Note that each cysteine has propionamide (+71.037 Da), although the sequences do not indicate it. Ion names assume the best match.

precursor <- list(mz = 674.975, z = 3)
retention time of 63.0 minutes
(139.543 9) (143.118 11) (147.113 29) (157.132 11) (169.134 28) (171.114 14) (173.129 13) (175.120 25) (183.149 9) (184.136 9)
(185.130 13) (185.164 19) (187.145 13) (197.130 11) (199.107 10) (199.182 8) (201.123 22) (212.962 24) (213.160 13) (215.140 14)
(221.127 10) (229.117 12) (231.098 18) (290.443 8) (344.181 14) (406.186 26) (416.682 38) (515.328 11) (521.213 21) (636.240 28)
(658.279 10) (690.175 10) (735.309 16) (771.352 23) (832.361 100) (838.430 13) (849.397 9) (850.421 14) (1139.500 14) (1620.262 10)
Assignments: 143.118 internal LG-CO, 157.132 internal AL-CO, 169.134 internal PV-CO, 171.114 internal LG, 175.120 y1, 185.130 internal AL, 197.130 internal PV, 201.123 a2, 229.117 b2, 406.186 y3, 416.682 y7^2, 521.213 y4, 636.240 y5, 735.309 y6, 771.352 b7, 832.361 y7
Sequence: LDQDDALLGSYPVDDGCR
How sure: 0.99
PTMs: only the fixed ones
Formula: C84H131N23O33S
Backbone bonds with an ion: 8 of 17
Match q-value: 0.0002
From protein: Tubulin-folding cofactor B (TBCB, Q5E951)
Order not fixed by the main ion series: L1-D2, Q3-L7, L8-Y11, G16-C17

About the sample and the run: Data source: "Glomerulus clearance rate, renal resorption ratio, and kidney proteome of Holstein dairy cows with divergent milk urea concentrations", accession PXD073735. The sample under study is from Bos taurus. Protease for the digest: trypsin. Source instrument: Q Exactive HF.